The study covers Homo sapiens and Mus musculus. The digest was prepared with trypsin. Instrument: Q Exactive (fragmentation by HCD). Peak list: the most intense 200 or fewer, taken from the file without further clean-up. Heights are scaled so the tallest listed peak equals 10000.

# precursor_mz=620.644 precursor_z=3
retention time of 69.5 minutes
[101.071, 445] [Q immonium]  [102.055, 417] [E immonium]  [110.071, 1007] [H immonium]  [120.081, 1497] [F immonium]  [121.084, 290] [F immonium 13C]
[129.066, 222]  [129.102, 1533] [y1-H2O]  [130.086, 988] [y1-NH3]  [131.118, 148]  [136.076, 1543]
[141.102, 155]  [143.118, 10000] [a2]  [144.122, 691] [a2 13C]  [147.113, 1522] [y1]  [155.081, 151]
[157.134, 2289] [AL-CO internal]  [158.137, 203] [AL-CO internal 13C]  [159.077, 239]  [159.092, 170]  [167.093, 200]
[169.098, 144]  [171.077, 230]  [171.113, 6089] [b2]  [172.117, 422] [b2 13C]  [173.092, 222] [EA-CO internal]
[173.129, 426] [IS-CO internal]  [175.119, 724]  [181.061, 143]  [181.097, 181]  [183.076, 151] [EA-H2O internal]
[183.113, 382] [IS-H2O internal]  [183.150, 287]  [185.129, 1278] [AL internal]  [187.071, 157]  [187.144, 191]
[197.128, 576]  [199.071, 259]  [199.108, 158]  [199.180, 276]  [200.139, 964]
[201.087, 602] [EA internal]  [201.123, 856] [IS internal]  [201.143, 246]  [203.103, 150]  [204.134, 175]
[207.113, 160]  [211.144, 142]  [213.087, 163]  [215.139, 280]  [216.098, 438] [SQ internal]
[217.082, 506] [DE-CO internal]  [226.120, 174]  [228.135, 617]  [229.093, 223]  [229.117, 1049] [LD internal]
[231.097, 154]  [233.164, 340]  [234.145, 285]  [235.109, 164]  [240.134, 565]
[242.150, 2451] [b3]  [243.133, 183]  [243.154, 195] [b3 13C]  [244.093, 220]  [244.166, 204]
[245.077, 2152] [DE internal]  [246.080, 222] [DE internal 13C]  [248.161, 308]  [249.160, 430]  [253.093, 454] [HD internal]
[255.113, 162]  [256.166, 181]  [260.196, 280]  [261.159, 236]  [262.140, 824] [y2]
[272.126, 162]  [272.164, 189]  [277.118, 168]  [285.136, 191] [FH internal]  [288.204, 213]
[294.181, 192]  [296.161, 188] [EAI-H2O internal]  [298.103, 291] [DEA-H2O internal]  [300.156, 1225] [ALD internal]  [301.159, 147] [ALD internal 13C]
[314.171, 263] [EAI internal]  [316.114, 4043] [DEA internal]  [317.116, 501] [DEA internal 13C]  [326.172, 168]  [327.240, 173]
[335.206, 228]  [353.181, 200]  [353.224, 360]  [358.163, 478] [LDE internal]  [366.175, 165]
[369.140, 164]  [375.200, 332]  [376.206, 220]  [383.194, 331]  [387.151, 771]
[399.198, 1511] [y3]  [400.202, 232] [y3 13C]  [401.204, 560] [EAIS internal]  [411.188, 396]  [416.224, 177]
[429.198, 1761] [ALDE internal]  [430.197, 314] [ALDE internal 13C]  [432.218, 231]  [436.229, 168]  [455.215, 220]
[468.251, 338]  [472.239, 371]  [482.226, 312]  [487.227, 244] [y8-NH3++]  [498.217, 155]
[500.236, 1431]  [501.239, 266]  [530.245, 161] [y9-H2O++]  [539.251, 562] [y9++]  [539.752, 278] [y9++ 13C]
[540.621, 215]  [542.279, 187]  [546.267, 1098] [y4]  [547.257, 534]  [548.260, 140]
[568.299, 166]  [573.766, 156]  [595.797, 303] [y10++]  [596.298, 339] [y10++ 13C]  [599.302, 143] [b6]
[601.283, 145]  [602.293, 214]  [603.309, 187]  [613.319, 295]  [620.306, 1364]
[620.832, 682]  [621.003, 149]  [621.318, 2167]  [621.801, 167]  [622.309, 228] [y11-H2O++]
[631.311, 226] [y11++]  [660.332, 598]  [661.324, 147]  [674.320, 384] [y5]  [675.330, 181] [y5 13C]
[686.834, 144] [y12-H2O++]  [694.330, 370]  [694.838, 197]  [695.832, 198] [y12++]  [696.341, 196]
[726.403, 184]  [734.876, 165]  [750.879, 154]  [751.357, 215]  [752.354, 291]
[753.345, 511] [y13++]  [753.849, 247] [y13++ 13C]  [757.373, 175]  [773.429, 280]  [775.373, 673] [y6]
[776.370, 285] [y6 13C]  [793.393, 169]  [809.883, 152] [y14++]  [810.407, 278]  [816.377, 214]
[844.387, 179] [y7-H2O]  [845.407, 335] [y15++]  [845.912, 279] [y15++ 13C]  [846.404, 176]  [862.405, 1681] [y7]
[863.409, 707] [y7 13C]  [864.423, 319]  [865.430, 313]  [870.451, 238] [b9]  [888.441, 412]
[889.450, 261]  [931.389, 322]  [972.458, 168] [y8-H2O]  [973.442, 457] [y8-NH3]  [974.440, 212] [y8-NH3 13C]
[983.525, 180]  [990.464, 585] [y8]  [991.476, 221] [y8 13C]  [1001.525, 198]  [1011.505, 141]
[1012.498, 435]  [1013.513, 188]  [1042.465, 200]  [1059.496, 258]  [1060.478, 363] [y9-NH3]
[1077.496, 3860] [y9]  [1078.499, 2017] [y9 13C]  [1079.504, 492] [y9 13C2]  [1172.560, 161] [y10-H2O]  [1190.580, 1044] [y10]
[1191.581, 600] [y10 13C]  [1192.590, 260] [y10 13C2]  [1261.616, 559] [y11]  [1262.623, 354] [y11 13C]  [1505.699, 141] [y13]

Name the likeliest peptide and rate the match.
{"AVALDEAISQSTQFHDK": 0.99}

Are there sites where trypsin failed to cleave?
No site was missed.

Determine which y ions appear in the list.
y1, y2, y3, y4, y5, y6, y7, y8, y9, y10, y11, y12, y13, y14 and y15.